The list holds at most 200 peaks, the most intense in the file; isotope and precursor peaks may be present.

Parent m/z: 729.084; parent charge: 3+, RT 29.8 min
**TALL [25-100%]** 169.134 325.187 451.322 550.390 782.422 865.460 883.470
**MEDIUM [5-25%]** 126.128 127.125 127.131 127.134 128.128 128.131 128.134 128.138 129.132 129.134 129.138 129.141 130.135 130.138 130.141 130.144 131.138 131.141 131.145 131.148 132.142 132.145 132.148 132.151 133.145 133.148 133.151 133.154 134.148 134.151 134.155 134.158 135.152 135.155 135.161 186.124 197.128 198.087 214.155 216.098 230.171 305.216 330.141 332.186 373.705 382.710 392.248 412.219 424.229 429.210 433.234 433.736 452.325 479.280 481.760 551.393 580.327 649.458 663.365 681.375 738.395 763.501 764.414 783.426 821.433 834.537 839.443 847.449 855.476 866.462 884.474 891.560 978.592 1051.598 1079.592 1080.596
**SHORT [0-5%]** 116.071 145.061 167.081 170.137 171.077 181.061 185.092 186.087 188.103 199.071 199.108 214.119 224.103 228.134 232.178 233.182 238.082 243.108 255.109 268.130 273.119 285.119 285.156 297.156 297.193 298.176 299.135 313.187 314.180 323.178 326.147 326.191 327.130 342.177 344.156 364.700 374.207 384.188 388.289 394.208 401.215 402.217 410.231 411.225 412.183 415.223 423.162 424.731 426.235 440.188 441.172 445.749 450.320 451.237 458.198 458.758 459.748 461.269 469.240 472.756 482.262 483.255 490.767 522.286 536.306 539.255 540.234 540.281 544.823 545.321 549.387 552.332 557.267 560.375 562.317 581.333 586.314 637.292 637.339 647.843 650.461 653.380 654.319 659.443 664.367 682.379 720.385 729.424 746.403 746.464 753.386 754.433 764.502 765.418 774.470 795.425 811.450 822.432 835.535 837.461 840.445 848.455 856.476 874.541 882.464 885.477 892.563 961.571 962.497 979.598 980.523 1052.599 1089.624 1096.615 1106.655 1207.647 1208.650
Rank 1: [TMTpro]-SSTTTTPVQSGANVVK[TMTpro]
Probability: 99%
Theoretical neutral mass: 2184.2247 Da; Bonds covered: 15 of 15; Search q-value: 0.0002; Measured neutral mass: 2184.230 Da
Assigned peaks: 550.390: y2, 883.470: b6, 451.322: y1, 865.460: b6-H2O, 782.422: b5, 169.134: int(PV-CO), 325.187: int(PVQ), 764.414: b5-H2O, 681.375: b4, 1079.592: b8, 884.474: b6 iso1, 763.501: y4, 649.458: y3, 551.393: y2 iso1, 197.128: int(PV), 580.327: b3, 978.592: y7, 130.144: reporter, 134.148: reporter, 134.151: reporter, 855.476: a6, 866.462: b6-H2O iso1, 132.145: reporter, 129.134: reporter, 133.148: reporter, 132.142: reporter, 127.134: reporter, 135.161: reporter, 133.154: reporter, 132.148: reporter, 891.560: y6, 132.151: reporter, 131.148: reporter, 133.145: reporter, 131.141: reporter, 130.141: reporter, 128.138: reporter, 130.135: reporter, 126.128: reporter, 131.145: reporter, 216.098: int(QS), 129.141: reporter, 128.131: reporter, 128.134: reporter, 130.138: reporter, 128.128: reporter, 127.125: reporter, 135.155: reporter, 127.131: reporter, 134.158: reporter, 129.138: reporter, 133.151: reporter, 1080.596: b8 iso1, 134.155: reporter, 783.426: b5 iso1, 452.325: y1 iso1, 131.138: reporter, 129.132: reporter, 663.365: b4-H2O, 135.152: reporter, 479.280: b2, 305.216: intact tag, 186.124: int(NV-CO), 392.248: b1, 834.537: y5, 198.087: int(QS-H2O), 1051.598: a8, 412.219: int(PVQS), 330.141: int(SGAN), 764.502: y4 iso1, 1207.647: b9, 243.108: int(GAN), 562.317: b3-H2O, 765.418: b5-H2O iso1, 682.379: b4 iso1, 186.087: int(AN), 1089.624: y8-NH3, 650.461: y3 iso1, 979.598: y7 iso1, 326.191: int(PVQ) iso1, 754.433: a5, 214.119: int(NV), 1106.655: y8, 544.823: y8-H2O++, 653.380: a4, 892.563: y6 iso1, 255.109: int(QSG-H2O), 961.571: y7-NH3, 344.156: int(QSGA), 856.476: a6 iso1, 273.119: int(QSG), 342.177: int(GANV), 835.535: y5 iso1, 188.103: int(QS-CO), 145.061: int(SG), 885.477: b6 iso2, 170.137: int(PV-CO) iso1, 199.108: int(TP), 874.541: y6-NH3, 461.269: b2-H2O, 1208.650: b9 iso1, 581.333: b3 iso1, 469.240: int(PVQSG), 552.332: a3, 1052.599: a8 iso1, 426.235: int(TPVQ), 285.156: int(ANV), 664.367: b4-H2O iso1, 540.281: int(PVQSGA), 545.321: y8-H2O++ iso1, 228.134: int(VQ), 298.176: int(TPV), 313.187: int(NVV), 980.523: b7

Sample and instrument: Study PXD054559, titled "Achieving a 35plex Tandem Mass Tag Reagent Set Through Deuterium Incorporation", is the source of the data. The biological material was derived from Homo sapiens. Recorded for this sample: material: cells. Protease: trypsin. Tandem mass spectra were obtained by HCD.